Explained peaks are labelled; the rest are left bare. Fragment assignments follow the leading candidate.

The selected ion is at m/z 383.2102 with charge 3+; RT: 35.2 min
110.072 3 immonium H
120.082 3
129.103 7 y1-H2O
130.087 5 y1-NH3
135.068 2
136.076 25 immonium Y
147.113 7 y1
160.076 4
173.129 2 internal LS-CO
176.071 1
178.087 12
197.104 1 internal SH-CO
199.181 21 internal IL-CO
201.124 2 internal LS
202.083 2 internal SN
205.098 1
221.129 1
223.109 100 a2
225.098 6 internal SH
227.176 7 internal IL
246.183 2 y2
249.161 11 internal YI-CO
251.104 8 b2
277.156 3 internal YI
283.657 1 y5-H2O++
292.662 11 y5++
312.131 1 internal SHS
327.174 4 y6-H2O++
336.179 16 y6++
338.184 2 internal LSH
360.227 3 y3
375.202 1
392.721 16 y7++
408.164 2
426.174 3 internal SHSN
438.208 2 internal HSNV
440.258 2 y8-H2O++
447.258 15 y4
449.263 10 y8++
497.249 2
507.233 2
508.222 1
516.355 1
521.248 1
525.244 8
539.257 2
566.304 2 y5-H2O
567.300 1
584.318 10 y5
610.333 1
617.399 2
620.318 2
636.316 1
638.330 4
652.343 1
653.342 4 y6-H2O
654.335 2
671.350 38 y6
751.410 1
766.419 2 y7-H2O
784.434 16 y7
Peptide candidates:
- SYILSHSNVK | very strong, 99%
Modifications: none; Monoisotopic mass: 1146.6033 Da; Precursor mass error: +4.7 ppm; Share of listed intensity explained: 86%; Cleavages seen: 8 of 9; Protein match: Guanylate-binding protein 2 (GBP2, P32456); Location: 269-278; Species: Homo sapiens; Observed mass: 1146.609 Da; Order taken from the database: S1-Y2

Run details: Source species: Homo sapiens. For these spectra the fragmentation method was HCD.